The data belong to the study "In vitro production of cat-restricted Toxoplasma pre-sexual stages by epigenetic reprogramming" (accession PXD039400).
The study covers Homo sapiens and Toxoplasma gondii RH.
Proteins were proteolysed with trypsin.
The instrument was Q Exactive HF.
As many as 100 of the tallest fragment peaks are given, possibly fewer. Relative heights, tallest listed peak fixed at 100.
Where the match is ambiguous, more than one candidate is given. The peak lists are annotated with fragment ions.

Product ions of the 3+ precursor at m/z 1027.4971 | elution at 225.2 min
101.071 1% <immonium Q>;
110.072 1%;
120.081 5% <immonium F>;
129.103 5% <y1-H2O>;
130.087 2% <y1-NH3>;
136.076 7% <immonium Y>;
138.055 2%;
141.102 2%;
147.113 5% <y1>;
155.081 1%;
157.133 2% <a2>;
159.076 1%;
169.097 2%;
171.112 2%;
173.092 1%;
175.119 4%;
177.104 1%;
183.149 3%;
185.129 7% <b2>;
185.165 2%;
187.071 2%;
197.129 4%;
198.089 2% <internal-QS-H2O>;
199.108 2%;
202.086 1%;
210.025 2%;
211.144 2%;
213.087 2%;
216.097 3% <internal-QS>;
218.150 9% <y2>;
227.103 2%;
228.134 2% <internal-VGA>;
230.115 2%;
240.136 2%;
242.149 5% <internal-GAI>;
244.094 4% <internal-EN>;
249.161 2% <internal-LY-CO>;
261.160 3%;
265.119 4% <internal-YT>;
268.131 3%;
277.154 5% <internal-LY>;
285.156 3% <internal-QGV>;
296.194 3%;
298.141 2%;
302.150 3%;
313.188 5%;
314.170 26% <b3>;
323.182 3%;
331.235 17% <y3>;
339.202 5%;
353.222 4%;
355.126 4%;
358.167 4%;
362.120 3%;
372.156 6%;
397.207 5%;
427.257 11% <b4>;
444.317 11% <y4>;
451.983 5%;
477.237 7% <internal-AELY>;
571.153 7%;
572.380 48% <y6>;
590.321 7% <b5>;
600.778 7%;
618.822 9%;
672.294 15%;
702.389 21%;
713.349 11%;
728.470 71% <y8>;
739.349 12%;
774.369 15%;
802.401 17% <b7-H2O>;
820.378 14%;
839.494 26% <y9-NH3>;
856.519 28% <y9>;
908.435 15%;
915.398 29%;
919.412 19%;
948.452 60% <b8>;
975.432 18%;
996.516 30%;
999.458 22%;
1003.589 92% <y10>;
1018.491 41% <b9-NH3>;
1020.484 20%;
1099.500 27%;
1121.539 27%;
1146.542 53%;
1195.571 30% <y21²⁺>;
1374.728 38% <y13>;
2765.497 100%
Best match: LAELYTEQSMM(ox)TYENEQFQGVGAILAK, probability 55% or LAELYTEQSM(ox)MTYENEQFQGVGAILAK, probability 40%
Localization is not certain.
Source protein: Nuclear transport factor 2 (BN1205_022200, B9PGA4)
Residues: 30-56
Organism: Toxoplasma gondii